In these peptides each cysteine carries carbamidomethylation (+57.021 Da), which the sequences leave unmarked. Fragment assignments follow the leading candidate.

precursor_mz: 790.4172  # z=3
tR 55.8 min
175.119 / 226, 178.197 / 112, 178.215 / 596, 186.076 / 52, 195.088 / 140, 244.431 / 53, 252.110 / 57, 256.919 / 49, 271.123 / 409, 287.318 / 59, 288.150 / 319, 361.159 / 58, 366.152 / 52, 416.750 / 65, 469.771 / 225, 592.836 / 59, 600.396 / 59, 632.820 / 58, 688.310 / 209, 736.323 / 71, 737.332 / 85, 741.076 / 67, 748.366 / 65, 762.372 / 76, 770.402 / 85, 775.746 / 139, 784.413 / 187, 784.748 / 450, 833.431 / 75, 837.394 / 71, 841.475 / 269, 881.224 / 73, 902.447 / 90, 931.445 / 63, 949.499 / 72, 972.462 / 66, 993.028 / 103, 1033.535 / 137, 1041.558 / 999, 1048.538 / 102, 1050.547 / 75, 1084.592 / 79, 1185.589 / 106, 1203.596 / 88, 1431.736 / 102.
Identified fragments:
- y19²⁺, 1041.56
- prec-NH3³⁺, 784.75
- b2-NH3, 271.12
- b2, 288.15
- y15²⁺, 841.48
- y1, 175.12
- y8²⁺, 469.77
- b6, 688.31
- prec-H2O³⁺, 784.41
- int(HG), 195.09
- b11-H2O, 1185.59
- y18²⁺, 993.03
- b13, 1431.74
- b19²⁺, 1048.54
- b8, 902.45
- b11, 1203.60
- y9-NH3, 1050.55
- y17²⁺, 949.50
- y5, 600.40
Peptide matches:
1. MRPSTDTITVTVENSHGLRVR	99%
Modifications: none; Calculated mass: 2368.2281 Da; Share of listed intensity explained: 64%; Bond coverage: 10 of 20; Measured neutral mass: 2368.230 Da; Stretches of unproven order: M1-R2, T5-D6, T7-I8, T9-T11, V12-E13, N14-H16, G17-R19

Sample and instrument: The specimen is from Macaca mulatta. Sample details: material: depleted plasma; health: cortical injury of primary motor cortex; time: 14 days after injury (before second infusion). Protease for the digest: trypsin. The measurements used Orbitrap Fusion Lumos as the mass spectrometer and HCD for fragmentation.